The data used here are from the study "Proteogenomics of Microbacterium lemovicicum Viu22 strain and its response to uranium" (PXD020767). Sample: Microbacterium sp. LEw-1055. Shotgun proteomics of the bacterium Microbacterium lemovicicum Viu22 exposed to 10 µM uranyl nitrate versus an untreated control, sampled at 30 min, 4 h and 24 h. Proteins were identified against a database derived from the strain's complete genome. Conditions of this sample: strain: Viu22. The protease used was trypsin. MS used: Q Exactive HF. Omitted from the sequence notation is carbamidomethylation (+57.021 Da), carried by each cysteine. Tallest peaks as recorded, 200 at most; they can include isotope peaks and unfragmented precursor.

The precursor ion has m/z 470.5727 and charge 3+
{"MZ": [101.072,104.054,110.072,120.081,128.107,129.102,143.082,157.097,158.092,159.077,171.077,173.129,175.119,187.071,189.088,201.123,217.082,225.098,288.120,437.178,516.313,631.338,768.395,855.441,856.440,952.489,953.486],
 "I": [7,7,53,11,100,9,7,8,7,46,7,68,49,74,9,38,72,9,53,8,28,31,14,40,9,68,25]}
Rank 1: VTDAAPSHDELVR - confident
Mods: none; Molecular formula: C59H96N18O22; Calculated mass: 1408.6947 Da; Precursor error: +1.1 ppm; Matched intensity: 83%; Bonds covered: 7 of 12; Residues whose order the peaks leave open: V1-T2, D3-A5, E10-V12
Ion assignments: immonium H 110.072, internal AA 143.082, y1-NH3 158.092, internal DA-CO 159.077, a2 173.129, y1 175.119, internal DA 187.071, internal TD-CO 189.088, b2 201.123, internal TD 217.082, internal SH 225.098, internal TDA 288.120, internal PSHD 437.178, y4 516.313, y5 631.338, y6 768.395, y7 855.441, y7+i 856.440, y8 952.489, y8+i 953.486